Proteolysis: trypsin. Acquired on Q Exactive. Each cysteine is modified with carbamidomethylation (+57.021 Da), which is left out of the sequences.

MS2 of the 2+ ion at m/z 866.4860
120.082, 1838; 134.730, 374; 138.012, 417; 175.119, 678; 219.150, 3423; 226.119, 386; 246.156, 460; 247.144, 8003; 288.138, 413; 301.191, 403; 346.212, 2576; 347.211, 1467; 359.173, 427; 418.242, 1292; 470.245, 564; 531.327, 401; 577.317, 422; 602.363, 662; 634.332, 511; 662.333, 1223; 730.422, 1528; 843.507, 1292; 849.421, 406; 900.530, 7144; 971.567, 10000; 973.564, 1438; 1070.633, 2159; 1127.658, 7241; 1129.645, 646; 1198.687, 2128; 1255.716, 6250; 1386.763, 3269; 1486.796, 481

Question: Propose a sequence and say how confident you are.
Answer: VFVMGAGVAGLQAIATAR (0.99)

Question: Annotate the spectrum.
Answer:
175.119	y1+
246.156	y2+
418.242	y4+
531.327	y5+
602.363	y6+
730.422	y7+
843.507	y8+
900.530	y9+
971.567	y10+
1070.633	y11+
1127.658	y12+
1198.687	y13+
1255.716	y14+
1386.763	y15+
247.144	b2+
346.212	b3+
662.333	b7+
1486.796	b16+
219.150	a2+
288.138	int(VMG)
359.173	int(VMGA)
120.082	F immonium